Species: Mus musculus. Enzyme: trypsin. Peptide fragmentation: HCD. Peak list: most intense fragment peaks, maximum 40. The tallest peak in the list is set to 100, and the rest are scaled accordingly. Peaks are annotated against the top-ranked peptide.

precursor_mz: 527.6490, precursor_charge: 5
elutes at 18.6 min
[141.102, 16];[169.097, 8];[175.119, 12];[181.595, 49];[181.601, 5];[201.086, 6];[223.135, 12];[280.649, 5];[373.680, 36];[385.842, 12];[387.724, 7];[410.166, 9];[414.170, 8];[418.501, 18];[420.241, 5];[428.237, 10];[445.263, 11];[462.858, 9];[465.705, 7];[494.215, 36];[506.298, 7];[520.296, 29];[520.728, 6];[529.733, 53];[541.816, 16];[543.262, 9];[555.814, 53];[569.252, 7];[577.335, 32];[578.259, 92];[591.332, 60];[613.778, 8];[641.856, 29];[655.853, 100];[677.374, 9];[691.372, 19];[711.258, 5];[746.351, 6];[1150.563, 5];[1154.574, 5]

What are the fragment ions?
141.102 PA-CO internal
169.097 PA internal
175.119 y_1
201.086 AE internal
223.135 y_4 2+
280.649 y_5 2+
373.680 y_7 2+
387.724 b_4 2+
418.501 y_12 3+
428.237 y_4-NH3
445.263 y_4
465.705 y_9-H3PO4 2+
494.215 y_10-H3PO4 2+
520.296 b_7 2+
529.733 y_11-H3PO4 2+
543.262 y_5-NH3
555.814 b_8 2+
578.259 y_12-H3PO4 2+
591.332 b_9 2+
613.778 y_13-H3PO4 2+
655.853 b_10 2+
691.372 b_11 2+
746.351 y_7

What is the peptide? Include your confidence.
[TMTpro]-ESPRPPAAAEAPAGS[Phospho]DGEDGGRR (confidence 0.99)